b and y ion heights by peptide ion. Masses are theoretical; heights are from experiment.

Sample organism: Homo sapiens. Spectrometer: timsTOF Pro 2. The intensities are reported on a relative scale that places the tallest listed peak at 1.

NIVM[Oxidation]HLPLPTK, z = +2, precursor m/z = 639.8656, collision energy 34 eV
peak(228.134, 0.49) [b2]
peak(248.160, 0.48) [y2]
peak(327.203, 0.39) [b3]
peak(345.213, 1.00) [y3]
peak(668.434, 0.57) [y6]
peak(805.493, 0.14) [y7]
peak(934.518, 0.38) [b8]
peak(1132.618, 0.17) [b10]

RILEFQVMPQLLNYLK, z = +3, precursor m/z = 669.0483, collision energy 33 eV
peak(260.197, 0.22) [y2]
peak(330.197, 0.27) [b5^2]
peak(383.277, 0.33) [b3]
peak(394.227, 0.37) [b6^2]
peak(443.761, 0.48) [b7^2]
peak(446.269, 0.31) [y7^2]
peak(494.795, 0.41) [y8^2]
peak(512.319, 0.87) [b4]
peak(537.303, 0.23) [y4]
peak(560.315, 0.35) [y9^2]
peak(650.387, 0.25) [y5]
peak(659.388, 0.19) [b5]
peak(763.471, 0.29) [y6]
peak(787.446, 0.47) [b6]
peak(886.515, 0.37) [b7]
peak(891.530, 0.23) [y7]
peak(988.583, 1.00) [y8]
peak(1017.555, 0.17) [b8]
peak(1119.623, 0.11) [y9]

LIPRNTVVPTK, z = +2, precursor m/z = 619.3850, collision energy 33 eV
peak(227.175, 0.11) [b2]
peak(248.160, 0.27) [y2]
peak(345.213, 0.60) [y3]
peak(444.282, 0.16) [y4]
peak(480.329, 0.20) [b4]
peak(695.420, 0.18) [b6]
peak(758.441, 0.25) [y7]
peak(794.488, 0.20) [b7]
peak(893.557, 1.00) [b8]
peak(914.542, 0.17) [y8]
peak(990.609, 0.13) [b9]
peak(1011.595, 0.45) [y9]
peak(1091.657, 0.09) [b10]

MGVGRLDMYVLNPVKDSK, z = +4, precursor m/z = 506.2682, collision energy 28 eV
peak(234.145, 0.93) [y2]
peak(288.138, 0.64) [b3]
peak(337.198, 0.66) [y6^2]
peak(349.172, 0.80) [y3]
peak(450.761, 0.89) [y8^2]
peak(477.267, 0.65) [y4]
peak(500.295, 0.70) [y9^2]
peak(501.260, 0.54) [b5]
peak(512.241, 0.65) [b9^2]
peak(576.335, 0.38) [y5]
peak(618.317, 0.64) [b11^2]
peak(673.388, 1.00) [y6]
peak(729.371, 0.57) [b7]
peak(761.403, 0.82) [y13^2]
peak(787.431, 0.53) [y7]
peak(860.412, 0.33) [b8]
peak(900.515, 0.72) [y8]
peak(999.583, 0.06) [y9]
peak(1023.475, 0.38) [b9]
peak(1122.543, 0.89) [b10]
peak(1235.628, 0.13) [b11]

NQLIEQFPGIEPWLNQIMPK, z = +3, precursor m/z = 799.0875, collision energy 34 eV
peak(244.166, 0.31) [y2]
peak(356.193, 0.18) [b3]
peak(375.206, 0.20) [y3]
peak(469.277, 0.23) [b4]
peak(488.290, 0.20) [y4]
peak(515.281, 0.40) [y8^2]
peak(563.807, 1.00) [y9^2]
peak(598.320, 0.22) [b5]
peak(616.349, 0.20) [y5]
peak(628.329, 0.20) [y10^2]
peak(684.871, 0.43) [y11^2]
peak(713.382, 0.25) [y12^2]
peak(726.378, 0.30) [b6]
peak(730.392, 0.15) [y6]
peak(761.908, 0.32) [y13^2]
peak(835.442, 0.16) [y14^2]
peak(843.476, 0.19) [y7]
peak(873.446, 0.23) [b7]
peak(899.471, 0.26) [y15^2]
peak(963.993, 0.35) [y16^2]
peak(970.499, 0.06) [b8]
peak(1027.521, 0.28) [b9]
peak(1029.555, 0.28) [y8]
peak(1077.077, 0.18) [y18^2]
peak(1126.608, 0.24) [y9]
peak(1140.605, 0.11) [b10]
peak(1269.647, 0.10) [b11]
peak(1368.734, 0.21) [y11]
peak(1425.756, 0.05) [y12]